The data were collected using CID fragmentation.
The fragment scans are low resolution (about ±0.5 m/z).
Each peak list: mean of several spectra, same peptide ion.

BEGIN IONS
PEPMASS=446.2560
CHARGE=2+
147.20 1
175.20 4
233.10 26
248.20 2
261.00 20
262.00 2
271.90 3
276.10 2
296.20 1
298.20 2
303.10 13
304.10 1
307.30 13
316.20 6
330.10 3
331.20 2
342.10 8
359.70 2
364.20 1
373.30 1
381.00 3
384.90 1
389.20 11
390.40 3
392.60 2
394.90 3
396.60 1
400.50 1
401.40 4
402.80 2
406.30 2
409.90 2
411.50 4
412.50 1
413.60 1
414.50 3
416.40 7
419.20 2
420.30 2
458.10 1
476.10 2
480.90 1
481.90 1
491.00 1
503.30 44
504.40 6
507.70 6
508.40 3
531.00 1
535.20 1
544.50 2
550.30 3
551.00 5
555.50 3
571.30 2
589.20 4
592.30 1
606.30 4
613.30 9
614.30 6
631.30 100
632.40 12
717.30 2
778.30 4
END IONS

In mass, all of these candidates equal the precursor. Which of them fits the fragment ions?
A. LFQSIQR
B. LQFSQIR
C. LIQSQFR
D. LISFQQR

The answer is LFQSIQR, option A. Number of matched b and y ions: 12 for A, 7 for B, 3 for C and 5 for D.

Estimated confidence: 0.99
Assigned peaks: 175.20 (y1 +R), 303.10 (y2 +Q), 416.40 (y3 +I), 503.30 (y4 +S), 631.30 (y5 +Q), 316.20 (y5^2), 778.30 (y6 +F), 261.00 (b2 +LF), 389.20 (b3 +Q), 589.20 (b5 +SI), 717.30 (b6 +Q), 613.30 (y5-H2O), 307.30 (y5-H2O^2), 571.30 (b5-H2O), 233.10 (a2), 390.40 (b3 M+1), 504.40 (y4 M+1), 632.40 (y5 M+1)